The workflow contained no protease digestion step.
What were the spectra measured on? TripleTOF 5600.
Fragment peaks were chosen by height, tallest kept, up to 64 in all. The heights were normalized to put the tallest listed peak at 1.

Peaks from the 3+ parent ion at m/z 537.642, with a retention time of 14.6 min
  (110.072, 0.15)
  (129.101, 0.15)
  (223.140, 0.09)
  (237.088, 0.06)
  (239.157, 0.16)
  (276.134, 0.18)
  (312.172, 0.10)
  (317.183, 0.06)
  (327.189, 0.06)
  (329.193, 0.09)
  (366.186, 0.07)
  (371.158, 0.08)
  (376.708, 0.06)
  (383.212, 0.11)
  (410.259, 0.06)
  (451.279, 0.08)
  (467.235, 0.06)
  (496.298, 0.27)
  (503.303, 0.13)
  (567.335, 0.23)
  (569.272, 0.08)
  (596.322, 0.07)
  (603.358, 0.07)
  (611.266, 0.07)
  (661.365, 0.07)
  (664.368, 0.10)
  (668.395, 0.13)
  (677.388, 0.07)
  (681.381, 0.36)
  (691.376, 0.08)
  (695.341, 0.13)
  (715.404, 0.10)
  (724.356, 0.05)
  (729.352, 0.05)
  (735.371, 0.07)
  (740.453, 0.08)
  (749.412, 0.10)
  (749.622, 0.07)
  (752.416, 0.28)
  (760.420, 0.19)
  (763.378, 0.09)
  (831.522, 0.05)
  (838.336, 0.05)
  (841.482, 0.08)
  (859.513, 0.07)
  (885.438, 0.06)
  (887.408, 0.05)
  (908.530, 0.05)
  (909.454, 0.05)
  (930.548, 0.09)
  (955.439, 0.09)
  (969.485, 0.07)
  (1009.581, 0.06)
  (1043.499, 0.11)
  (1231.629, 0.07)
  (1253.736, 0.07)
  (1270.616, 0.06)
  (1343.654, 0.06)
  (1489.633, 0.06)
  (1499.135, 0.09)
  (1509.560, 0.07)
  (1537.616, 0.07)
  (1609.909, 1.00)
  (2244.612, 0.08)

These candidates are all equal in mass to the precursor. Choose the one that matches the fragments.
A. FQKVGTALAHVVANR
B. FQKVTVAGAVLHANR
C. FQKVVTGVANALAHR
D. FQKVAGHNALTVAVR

Answer C: FQKVVTGVANALAHR. Matched b and y ions stand at 4 for A, 3 for B, 12 for C and 3 for D.

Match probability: 0.99
Identified fragments:
y(2) +HR	312.172
y(3) +A	383.212
y(4) +L	496.298
y(5) +A	567.335
y(6) +N	681.381
y(7) +A	752.416
y(7)^2	376.708
y(13)^2	668.395
b(2) +FQ	276.134
b(4) +KV	503.303
b(8)	859.513
b(9) +A	930.548
y(3)-NH3	366.186
b(8)-H2O	841.482
immonium H	110.072